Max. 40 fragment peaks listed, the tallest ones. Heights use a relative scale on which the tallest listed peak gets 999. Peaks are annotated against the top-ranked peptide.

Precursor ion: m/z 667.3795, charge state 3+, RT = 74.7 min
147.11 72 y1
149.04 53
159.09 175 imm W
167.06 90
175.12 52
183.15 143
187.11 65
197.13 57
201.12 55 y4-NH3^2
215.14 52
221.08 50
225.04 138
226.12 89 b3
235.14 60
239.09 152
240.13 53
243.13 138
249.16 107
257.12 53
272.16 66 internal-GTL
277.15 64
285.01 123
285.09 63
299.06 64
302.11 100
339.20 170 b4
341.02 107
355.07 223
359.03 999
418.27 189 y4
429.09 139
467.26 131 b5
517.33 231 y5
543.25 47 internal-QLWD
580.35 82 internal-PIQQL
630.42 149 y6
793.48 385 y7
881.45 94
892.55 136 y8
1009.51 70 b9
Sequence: GAPIQQLWDVVYIVGTLK
Confidence: 0.98
Not ruled out: nothing close
Molecular formula: C95H150N22O25
Precursor mass error: +1.2 ppm
Bond coverage: 10 of 17
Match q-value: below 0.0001
Taxon: Aliivibrio salmonicida
Observed mass: 1999.117 Da

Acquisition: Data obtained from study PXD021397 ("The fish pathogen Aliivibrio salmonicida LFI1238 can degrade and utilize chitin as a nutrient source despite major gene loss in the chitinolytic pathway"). The sample analysed here came from Aliivibrio salmonicida LFI1238. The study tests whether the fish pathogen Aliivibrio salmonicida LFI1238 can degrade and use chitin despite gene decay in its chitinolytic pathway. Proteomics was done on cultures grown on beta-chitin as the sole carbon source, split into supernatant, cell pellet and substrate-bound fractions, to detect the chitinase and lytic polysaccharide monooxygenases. Experimental condition: strain: LFI1238; medium: minimal medium with 1% beta-chitin as sole carbon source; time: mid-exponential phase. The protease used was trypsin. The measurements used Q Exactive as the mass spectrometer and HCD for fragmentation.